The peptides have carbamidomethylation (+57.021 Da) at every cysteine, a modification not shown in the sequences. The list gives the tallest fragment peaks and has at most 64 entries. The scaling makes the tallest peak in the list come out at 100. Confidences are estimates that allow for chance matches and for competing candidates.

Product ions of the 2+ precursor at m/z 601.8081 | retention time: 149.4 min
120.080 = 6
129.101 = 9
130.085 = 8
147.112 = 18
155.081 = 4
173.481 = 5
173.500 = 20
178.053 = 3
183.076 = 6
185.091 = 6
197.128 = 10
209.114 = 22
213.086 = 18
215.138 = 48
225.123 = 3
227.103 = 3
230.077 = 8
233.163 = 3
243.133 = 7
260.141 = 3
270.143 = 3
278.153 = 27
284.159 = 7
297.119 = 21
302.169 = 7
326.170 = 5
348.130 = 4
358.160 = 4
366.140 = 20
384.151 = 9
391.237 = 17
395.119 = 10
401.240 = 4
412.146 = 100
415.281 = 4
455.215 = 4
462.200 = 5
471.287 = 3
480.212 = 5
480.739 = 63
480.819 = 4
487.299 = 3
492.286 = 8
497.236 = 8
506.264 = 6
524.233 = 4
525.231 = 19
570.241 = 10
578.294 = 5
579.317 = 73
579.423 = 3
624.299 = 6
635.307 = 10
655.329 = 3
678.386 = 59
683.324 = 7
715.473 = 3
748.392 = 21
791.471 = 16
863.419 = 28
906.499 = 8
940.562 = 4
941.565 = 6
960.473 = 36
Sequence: [-17.0265]-QANDLVSTLMK - high
Modified residues: cyclisation to pyroglutamate on the N-terminus | Monoisotopic mass: 1201.6013 Da | Mass error: +0.3 ppm | Intensity explained: 58% | Cleavages seen: 9 of 10 | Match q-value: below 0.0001 | Protein's organism: Mus musculus | Measured neutral mass: 1201.602 Da
Peak annotations: y1-H2O at 129.10, y1-NH3 at 130.09, y1 at 147.11, a2 at 155.08, b2 at 183.08, TL-H2O internal at 197.13, TL internal at 215.14, ND internal at 230.08, y2-H2O at 260.14, y2 at 278.15, STL-H2O internal at 284.16, b3 at 297.12, STL internal at 302.17, a4 at 384.15, y3 at 391.24, b4-NH3 at 395.12, LVST internal at 401.24, b4 at 412.15, y4 at 492.29, a5 at 497.24, b5 at 525.23, y5 at 579.32, b6 at 624.30, y6 at 678.39, y7 at 791.47, y8 at 906.50

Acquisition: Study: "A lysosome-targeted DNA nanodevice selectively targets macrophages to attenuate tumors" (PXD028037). Sample: Mus musculus. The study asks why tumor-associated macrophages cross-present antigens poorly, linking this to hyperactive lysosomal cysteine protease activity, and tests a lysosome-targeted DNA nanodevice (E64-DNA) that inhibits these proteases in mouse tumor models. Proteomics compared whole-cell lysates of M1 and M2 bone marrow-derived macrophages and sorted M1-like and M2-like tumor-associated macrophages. The protease used was trypsin. The instrument in this experiment was Orbitrap Fusion Lumos; ions were fragmented by HCD.